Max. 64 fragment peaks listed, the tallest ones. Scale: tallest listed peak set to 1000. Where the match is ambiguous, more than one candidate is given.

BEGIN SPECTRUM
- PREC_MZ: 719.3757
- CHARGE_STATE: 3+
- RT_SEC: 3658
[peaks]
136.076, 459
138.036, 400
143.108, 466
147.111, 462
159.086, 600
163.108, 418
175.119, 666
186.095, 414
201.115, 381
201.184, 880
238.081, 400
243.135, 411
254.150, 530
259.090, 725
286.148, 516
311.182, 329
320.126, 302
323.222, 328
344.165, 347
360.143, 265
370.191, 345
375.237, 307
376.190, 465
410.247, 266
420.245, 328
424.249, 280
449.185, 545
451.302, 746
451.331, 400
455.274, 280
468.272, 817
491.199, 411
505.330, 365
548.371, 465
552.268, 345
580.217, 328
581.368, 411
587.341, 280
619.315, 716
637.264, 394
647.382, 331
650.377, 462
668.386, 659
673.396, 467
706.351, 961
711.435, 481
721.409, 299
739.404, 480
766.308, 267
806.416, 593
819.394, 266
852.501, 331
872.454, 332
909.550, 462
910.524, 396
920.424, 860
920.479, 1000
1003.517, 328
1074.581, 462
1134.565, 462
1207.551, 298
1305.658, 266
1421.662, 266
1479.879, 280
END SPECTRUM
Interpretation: (+304.21)-YLSAIGIDVSC(+57.02)ALNSLR
Match probability: 0.99
Alternative assignments: none
Mods: an iTRAQ 8-plex tag on the N-terminus and carbamidomethylation on C11
Intensity explained: 24%
Observed mass: 2155.105 Da
Order not shown by the fragments: A4-I5, D8-V9, S10-C11, A12-N14, S15-L16
Peak annotations: 175.12 y1; 375.24 y3; 673.40 y6; 920.48 y8; 1134.57 y10; 468.27 b1; 581.37 b2; 668.39 b3; 852.50 b5; 909.55 b6; 650.38 b3-H2O; 721.41 b4-H2O; 136.08 Y immonium

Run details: This one is from Arachis hypogaea. Sample details: run type: fraction series; material: shell; extract: high-pH reversed-phase peptide fraction; itraq channels: mixed treatment conditions. The protease used was trypsin. The instrument in this experiment was TripleTOF 5600.